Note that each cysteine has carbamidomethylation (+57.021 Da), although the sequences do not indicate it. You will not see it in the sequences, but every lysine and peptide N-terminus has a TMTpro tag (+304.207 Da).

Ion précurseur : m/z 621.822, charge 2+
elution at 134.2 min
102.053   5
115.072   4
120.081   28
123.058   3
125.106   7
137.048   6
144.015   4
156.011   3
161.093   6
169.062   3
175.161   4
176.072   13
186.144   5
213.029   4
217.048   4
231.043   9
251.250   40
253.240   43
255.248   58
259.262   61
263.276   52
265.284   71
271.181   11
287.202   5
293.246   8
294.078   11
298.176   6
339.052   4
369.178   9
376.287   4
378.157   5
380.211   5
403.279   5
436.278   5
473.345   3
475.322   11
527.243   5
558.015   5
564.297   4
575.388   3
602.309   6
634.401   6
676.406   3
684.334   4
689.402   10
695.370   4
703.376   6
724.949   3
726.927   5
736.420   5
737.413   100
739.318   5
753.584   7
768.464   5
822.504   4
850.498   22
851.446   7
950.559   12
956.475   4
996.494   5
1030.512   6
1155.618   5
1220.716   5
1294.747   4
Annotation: 294.078 [y2]; 475.322 [b2]; 737.413 [b4]; 850.498 [b5]; 376.287 [a1]; 822.504 [a5]; 120.081 [immonium F]
Candidate: VAFDIVCD
Reliability: 90%
Modifications: only the fixed ones | Theoretical neutral mass: 1241.6287 Da | Backbone bonds with an ion: 4 of 7 | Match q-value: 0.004 | From protein: FAS-associated death domain protein (Fadd, G3HQ71) | Location: 99-106 | Cleavage: one end was not made by the enzyme

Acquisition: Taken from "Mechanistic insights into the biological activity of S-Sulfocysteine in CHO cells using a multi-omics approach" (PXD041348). organism=Cricetulus griseus. Experimental condition: run type: fraction series; strain: CHO-K1 GS; material: cells; extract: tryptic peptides, high pH reversed-phase fraction; fraction: fraction 2. Enzyme: trypsin. Acquisition instrument: timsTOF Pro.